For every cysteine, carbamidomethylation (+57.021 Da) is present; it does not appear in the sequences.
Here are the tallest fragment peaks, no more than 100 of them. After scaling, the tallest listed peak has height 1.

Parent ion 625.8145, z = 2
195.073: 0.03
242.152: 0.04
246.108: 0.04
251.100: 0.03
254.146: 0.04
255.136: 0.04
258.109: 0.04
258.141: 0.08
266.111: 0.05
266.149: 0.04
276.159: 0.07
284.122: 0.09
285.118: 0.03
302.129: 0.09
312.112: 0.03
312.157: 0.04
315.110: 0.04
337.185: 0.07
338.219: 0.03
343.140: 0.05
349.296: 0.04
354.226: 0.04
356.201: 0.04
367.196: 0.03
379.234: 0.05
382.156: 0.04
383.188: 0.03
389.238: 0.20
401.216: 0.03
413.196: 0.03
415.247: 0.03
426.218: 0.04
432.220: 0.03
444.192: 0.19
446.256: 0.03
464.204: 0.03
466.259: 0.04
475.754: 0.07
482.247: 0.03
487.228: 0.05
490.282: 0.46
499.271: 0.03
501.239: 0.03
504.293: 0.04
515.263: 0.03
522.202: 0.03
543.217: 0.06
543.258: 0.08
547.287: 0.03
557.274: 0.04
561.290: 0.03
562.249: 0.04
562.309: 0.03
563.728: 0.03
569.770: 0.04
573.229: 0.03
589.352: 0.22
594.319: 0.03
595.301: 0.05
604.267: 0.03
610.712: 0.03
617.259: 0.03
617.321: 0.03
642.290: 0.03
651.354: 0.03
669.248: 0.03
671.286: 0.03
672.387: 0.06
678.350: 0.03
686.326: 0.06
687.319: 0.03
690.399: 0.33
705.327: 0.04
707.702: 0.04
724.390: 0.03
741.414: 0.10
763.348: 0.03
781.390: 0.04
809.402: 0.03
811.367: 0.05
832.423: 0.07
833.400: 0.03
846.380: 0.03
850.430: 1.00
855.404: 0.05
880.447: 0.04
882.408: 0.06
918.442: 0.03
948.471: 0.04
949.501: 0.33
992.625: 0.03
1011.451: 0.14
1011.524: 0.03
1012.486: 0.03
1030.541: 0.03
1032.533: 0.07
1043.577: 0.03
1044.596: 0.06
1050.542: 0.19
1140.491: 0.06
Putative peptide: EATVCTVTLEK - firm
Formula: C52H91N13O20S | Calculated mass: 1249.6224 Da | Precursor error: -6.4 ppm | Explained intensity: 51% | Bond coverage: 9 of 10 | Protein match: Pro-interleukin-16 (Il16, O54824) | Location: 1221-1231 | Measured neutral mass: 1249.614 Da | Residues the ladder does not order: E10-K11
Annotation:
ion	m/z
y2	276.159
y3	389.238
y4	490.282
y5	589.352
y6	690.399
y7	850.430
y8	949.501
y9	1050.542
y10++	561.290
b3	302.129
y2-H2O	258.141
y6-H2O	672.387
y6-NH3++	337.185
y7-H2O	832.423
y7-NH3	833.400
y9-H2O	1032.533
b3-H2O	284.122
b4-H2O	383.188
b5-H2O	543.217

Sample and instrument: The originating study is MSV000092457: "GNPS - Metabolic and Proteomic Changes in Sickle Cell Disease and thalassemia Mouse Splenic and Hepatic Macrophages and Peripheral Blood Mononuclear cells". Species sampled: Mus musculus. Recorded for this sample: material: spleen macrophages; health: beta-thalassemia; genotype: Hbbth3/+ (heterozygous beta1/beta2 globin deletion). Protease for the digest: trypsin. Recorded on timsTOF Pro 2.